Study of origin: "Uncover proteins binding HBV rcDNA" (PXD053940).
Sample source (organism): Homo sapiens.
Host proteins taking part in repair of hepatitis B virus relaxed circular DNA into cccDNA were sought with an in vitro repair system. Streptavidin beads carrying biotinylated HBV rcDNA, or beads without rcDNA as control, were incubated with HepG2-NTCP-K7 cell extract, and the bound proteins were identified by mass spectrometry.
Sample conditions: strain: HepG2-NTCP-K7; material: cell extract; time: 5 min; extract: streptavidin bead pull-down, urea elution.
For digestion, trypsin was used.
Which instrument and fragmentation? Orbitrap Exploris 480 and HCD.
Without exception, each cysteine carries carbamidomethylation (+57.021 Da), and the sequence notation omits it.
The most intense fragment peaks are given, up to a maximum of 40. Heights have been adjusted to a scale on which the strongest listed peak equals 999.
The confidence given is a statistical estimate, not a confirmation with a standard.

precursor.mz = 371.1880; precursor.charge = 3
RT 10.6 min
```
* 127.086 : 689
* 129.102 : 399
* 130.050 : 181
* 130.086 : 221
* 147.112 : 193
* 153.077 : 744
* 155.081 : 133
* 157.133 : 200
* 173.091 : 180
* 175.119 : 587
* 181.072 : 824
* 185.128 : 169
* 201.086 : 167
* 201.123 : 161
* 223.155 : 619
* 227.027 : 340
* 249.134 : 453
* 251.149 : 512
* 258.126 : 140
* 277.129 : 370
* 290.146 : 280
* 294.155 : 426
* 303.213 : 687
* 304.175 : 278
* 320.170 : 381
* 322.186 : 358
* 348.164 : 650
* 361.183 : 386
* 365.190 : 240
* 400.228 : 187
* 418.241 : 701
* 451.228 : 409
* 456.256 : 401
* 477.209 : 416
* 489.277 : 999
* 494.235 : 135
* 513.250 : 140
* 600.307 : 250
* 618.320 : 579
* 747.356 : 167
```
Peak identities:
147.11 y1 +K
303.21 y2 +R
418.24 y3 +D
489.28 y4 +A
618.32 y5 +E
185.13 b2 +AL
322.19 b3 +H
494.24 b5 +DG
129.10 y1-H2O
130.09 y1-NH3
400.23 y3-H2O
600.31 y5-H2O
304.18 b3-H2O
157.13 a2
Ranking:
#1 ALHDGEADRK (doubtful, 35%)
#2 ALHDEGADRK (doubtful, 35%)